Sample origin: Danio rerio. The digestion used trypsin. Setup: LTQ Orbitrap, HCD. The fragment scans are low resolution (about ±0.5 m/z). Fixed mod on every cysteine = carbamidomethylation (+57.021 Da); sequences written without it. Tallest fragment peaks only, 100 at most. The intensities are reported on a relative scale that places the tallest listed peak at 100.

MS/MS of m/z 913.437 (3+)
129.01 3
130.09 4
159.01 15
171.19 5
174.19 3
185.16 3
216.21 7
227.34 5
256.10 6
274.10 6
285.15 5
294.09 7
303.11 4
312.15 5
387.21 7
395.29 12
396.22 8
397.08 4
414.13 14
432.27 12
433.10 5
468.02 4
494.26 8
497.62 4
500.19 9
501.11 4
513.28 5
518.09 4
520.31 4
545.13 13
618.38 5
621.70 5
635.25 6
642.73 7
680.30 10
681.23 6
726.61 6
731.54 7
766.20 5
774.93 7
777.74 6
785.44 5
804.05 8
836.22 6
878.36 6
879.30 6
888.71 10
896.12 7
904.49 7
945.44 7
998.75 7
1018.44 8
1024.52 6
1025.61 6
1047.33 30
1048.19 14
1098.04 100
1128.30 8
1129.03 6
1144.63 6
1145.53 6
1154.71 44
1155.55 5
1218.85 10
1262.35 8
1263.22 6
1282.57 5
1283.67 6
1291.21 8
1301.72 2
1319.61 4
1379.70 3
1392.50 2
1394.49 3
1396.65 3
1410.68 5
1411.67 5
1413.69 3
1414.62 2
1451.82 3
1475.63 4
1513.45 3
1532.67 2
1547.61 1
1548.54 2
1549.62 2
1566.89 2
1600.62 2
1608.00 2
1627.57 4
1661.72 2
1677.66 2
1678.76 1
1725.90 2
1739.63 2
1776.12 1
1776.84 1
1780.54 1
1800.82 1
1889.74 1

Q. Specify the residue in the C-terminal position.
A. Lysine (K).

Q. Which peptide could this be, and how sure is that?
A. TGGSEITGFIVEHQEEGATDWVTFK
Match confidence: 99%

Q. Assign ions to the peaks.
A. 129.01 = y1-H2O; 130.09 = y1-NH3; 285.15 = b4-H2O; 294.09 = y2; 303.11 = b4; 395.29 = y3; 414.13 = b5-H2O; 432.27 = b5; 433.10 = b5 13C; 494.26 = y4; 545.13 = b6; 680.30 = y5; 878.36 = y7-H2O; 888.71 = y15^2; 1018.44 = y17^2; 1024.52 = y9; 1047.33 = y18^2; 1218.85 = y21^2; 1282.57 = y11; 1410.68 = y12; 1547.61 = y13

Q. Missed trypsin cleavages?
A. The peptide contains none.

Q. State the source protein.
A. Titin isoform X1 (ttn.1, A0AC58GHJ4), residues 11715 to 11739.

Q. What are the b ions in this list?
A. b4, b5 and b6.